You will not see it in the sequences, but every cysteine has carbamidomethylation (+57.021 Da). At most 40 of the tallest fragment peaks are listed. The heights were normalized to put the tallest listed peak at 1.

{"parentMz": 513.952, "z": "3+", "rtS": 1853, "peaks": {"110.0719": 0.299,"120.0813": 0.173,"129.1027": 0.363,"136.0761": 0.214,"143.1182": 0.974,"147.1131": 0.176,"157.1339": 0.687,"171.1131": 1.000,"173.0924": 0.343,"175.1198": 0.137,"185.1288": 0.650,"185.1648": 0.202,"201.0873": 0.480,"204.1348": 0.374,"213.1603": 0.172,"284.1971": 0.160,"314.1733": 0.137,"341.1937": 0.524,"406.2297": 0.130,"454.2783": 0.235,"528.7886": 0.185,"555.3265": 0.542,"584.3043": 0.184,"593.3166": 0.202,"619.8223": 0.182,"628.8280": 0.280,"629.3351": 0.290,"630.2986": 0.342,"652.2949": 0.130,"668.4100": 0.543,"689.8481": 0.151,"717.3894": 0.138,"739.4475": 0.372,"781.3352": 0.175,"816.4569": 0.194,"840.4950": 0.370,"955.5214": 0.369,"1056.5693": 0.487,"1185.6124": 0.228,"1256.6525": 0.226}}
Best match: VAIAETDTALTLHGK
Assignment confidence: 99%
Formula: C67H114N18O23 | Calculated monoisotopic mass: 1538.8304 Da | Explained intensity: 82% | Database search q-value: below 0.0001 | From protein: Bifunctional polymyxin resistance protein ArnA (arnA, Q7N3Q7) | Position in protein: 150-164 | Species: Photorhabdus laumondii | Residues the ladder does not order: V1-A2
Matched peaks:
147.1131: y1
204.1348: y2
341.1937: y3
454.2783: y4
555.3265: y5
668.4100: y6
739.4475: y7
840.4950: y8
955.5214: y9
1056.5693: y10
528.7886: y10^2
1185.6124: y11
1256.6525: y12
628.8280: y12^2
171.1131: b2
284.1971: b3
129.1027: y1-H2O
584.3043: y11-H2O^2
619.8223: y12-H2O^2
143.1182: a2
157.1339: AI-CO internal
173.0924: TA internal
185.1288: AI internal
201.0873: AE internal
314.1733: IAE internal
110.0719: immonium H
629.3351: y12^2 M+1

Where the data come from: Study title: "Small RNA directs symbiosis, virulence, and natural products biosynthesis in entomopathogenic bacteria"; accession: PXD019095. Organism of origin: Photorhabdus laumondii. The proteins had been digested by trypsin. Data acquired on Q Exactive.